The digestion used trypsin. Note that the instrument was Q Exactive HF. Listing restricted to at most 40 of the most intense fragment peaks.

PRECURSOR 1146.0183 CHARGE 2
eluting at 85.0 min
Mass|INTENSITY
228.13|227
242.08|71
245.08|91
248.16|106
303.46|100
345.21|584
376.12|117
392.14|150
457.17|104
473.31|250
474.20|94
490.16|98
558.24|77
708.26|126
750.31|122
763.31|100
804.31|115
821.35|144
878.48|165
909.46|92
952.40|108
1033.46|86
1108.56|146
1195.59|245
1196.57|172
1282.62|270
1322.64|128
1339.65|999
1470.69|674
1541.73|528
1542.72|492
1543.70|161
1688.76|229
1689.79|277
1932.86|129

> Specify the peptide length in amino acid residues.
Length: 21 residues.

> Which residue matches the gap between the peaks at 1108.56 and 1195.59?
Observed difference: 87.03. Matching residue: serine (S). Residue mass: 87.03.

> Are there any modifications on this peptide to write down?
None to report.

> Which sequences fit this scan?
1. LNMDEFAMGSSTENSGFKPTK [high, 99%]

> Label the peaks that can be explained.
1339.65 y(13); 1470.69 y(14); 345.21 y(3); 1541.73 y(15); 1282.62 y(12); 473.31 y(4); 1195.59 y(11); 228.13 b(2); 878.48 y(8); 392.14 int(DEF); 1108.56 y(10); 821.35 b(7); 1932.86 y(18); 1322.64 y(13)-NH3; 750.31 b(6); 376.12 int(MDE); 804.31 b(7)-NH3; 952.40 b(8); 248.16 y(2); 457.17 b(4)-NH3; 490.16 int(NMDE); 474.20 b(4); 245.08 int(DE)

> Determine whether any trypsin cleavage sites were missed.
No missed cleavages.

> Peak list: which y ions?
y2, y3, y4, y8, y10, y11, y12, y13, y14, y15 and y18.